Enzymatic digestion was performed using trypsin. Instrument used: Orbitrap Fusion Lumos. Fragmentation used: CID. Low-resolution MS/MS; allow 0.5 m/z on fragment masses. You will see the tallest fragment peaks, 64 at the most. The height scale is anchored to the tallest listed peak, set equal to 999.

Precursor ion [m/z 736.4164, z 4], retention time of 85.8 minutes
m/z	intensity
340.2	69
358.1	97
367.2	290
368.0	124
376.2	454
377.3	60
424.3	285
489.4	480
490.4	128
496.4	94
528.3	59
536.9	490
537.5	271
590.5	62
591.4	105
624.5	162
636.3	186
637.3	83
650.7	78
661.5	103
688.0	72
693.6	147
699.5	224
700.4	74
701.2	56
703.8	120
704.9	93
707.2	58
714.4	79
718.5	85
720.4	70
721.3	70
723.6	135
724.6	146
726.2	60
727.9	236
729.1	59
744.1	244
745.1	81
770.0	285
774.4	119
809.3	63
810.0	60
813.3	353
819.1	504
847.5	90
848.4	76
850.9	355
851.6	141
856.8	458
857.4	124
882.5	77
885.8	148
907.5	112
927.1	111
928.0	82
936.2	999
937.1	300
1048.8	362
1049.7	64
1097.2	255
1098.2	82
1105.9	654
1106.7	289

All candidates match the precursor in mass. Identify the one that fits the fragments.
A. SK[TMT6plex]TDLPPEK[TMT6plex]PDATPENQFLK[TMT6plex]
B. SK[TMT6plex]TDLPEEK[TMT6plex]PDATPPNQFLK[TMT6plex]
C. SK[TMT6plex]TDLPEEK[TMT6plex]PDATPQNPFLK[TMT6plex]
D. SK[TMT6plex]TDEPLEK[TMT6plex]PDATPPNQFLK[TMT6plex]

C, namely SK[TMT6plex]TDLPEEK[TMT6plex]PDATPQNPFLK[TMT6plex].

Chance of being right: 0.99
Interpreted peaks: 376.2 = y1+, 489.4 = y2+, 636.3 = y3+, 367.2 = y4++, 847.5 = y5+, 424.3 = y5++, 536.9 = y7++, 729.1 = y11++, 907.5 = y12++, 661.5 = b4+, 774.4 = b5+, 744.1 = b9++, 885.8 = b12++, 936.2 = b13++, 624.5 = b13+++, 1048.8 = b15++, 699.5 = b15+++, 1105.9 = b16++, 770.0 = b17+++, 819.1 = b18+++, 856.8 = b19+++, 528.3 = b3-H2O+, 927.1 = b13-H2O++, 377.3 = y1+ iso1, 490.4 = y2+ iso1, 637.3 = y3+ iso1